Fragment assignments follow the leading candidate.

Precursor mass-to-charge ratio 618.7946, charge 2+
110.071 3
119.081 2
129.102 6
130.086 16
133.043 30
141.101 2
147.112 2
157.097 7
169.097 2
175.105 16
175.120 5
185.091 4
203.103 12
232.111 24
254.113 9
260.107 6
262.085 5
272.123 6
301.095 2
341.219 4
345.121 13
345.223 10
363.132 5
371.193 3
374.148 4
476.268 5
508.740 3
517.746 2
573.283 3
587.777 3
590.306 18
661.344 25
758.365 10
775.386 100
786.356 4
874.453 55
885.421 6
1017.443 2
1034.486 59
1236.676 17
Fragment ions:
- 175.120: y1
- 345.223: y3
- 476.268: y4
- 590.306: y5
- 661.344: y6
- 775.386: y7
- 874.453: y8
- 1034.486: y9
- 517.746: y9²⁺
- 203.103: b2
- 363.132: b3
- 573.283: y5-NH3
- 758.365: y7-NH3
- 185.091: b2-H2O
- 345.121: b3-H2O
- 175.105: a2
- 232.111: int. C[Carbamidomethyl]V-CO
- 260.107: int. C[Carbamidomethyl]V
- 262.085: int. TC[Carbamidomethyl]
- 374.148: int. C[Carbamidomethyl]VN
- 133.043: imm. C(cam)
Matches:
* TTC[Carbamidomethyl]VNANMGIR (almost certain)
Elemental formula: C48H85N17O17S2
Calculated mass: 1235.5751 Da
Precursor error: -0.3 ppm
Intensity explained: 80%
Cleavages seen: 8 of 10
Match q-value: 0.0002
Measured neutral mass: 1235.575 Da
Order taken from the database: G9-I10

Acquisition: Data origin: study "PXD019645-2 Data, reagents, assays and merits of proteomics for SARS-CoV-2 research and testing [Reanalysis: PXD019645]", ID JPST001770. The protein sample was treated with trypsin for digestion. Data acquired on Orbitrap Fusion Lumos.